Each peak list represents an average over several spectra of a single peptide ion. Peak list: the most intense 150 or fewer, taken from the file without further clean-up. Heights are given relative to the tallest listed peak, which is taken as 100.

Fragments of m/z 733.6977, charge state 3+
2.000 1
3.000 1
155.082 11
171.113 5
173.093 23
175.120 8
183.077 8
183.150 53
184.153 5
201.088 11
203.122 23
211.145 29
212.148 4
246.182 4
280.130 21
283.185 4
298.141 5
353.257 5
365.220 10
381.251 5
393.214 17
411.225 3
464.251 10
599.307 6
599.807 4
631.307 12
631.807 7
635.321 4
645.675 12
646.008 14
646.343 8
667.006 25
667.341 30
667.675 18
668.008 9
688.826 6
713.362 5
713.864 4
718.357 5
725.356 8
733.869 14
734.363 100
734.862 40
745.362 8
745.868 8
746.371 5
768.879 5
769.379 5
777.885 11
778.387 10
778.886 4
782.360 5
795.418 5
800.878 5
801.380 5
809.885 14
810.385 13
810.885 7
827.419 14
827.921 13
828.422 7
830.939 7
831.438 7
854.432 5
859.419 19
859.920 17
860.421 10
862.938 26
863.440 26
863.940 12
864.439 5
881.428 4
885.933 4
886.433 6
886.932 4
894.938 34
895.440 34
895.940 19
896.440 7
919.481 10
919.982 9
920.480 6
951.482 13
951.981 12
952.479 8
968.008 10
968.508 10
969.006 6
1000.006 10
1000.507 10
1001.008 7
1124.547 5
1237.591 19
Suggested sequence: EAPLAVELDHDKVM[Oxidation]NM[Oxidation]QVK
Confidence: 99%
Modified residues: oxidation on M14 and oxidation on M16 | Elemental formula: C93H155N25O32S2 | Calculated mass: 2198.0711 Da | Share of listed intensity explained: 72% | Backbone bonds with an ion: 13 of 18
Fragment matches: 171.113 (int(AV)), 173.093 (a2), 183.077 (b2-H2O), 183.150 (int(PL-CO)), 184.153 (int(PL-CO) 13C), 201.088 (b2), 211.145 (int(PL)), 212.148 (int(PL) 13C), 246.182 (y2), 280.130 (b3-H2O), 298.141 (b3), 381.251 (int(PLAV)), 393.214 (b4-H2O), 411.225 (b4), 464.251 (b5-H2O), 599.307 (y10-CH4SO++), 599.807 (y10-CH4SO++ 13C), 631.307 (y10++), 631.807 (y10++ 13C), 635.321 (y5), 667.006 (y17+++), 667.341 (y17+++ 13C), 667.675 (y17+++ 13C2), 668.008 (y17+++ 13C3), 688.826 (y11++), 713.362 (y12-CH4SO++), 713.864 (y12-CH4SO++ 13C), 718.357 (y6-CH4SO), 745.362 (y12++), 745.868 (y12++ 13C), 746.371 (y12++ 13C2), 777.885 (y13-CH4SO++), 778.387 (y13-CH4SO++ 13C), 778.886 (y13-CH4SO++ 13C2), 782.360 (y6), 800.878 (y13-H2O++), 801.380 (y13-H2O++ 13C), 809.885 (y13++), 810.385 (y13++ 13C), 810.885 (y13++ 13C2), 827.419 (y14-CH4SO++), 827.921 (y14-CH4SO++ 13C), 828.422 (y14-CH4SO++ 13C2), 859.419 (y14++), 859.920 (y14++ 13C), 860.421 (y14++ 13C2), 862.938 (y15-CH4SO++), 863.440 (y15-CH4SO++ 13C), 863.940 (y15-CH4SO++ 13C2), 864.439 (y15-CH4SO++ 13C3), 881.428 (y7), 885.933 (y15-H2O++), 886.433 (y15-H2O++ 13C), 886.932 (y15-H2O++ 13C2), 894.938 (y15++), 895.440 (y15++ 13C), 895.940 (y15++ 13C2), 896.440 (y15++ 13C3), 919.481 (y16-CH4SO++), 919.982 (y16-CH4SO++ 13C), 920.480 (y16-CH4SO++ 13C2), 951.482 (y16++), 951.981 (y16++ 13C), 952.479 (y16++ 13C2), 968.008 (y17-CH4SO++), 968.508 (y17-CH4SO++ 13C), 969.006 (y17-CH4SO++ 13C2), 1000.006 (y17++), 1000.507 (y17++ 13C), 1001.008 (y17++ 13C2), 1124.547 (y9)

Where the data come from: Sample from Escherichia coli. Frag. method: HCD.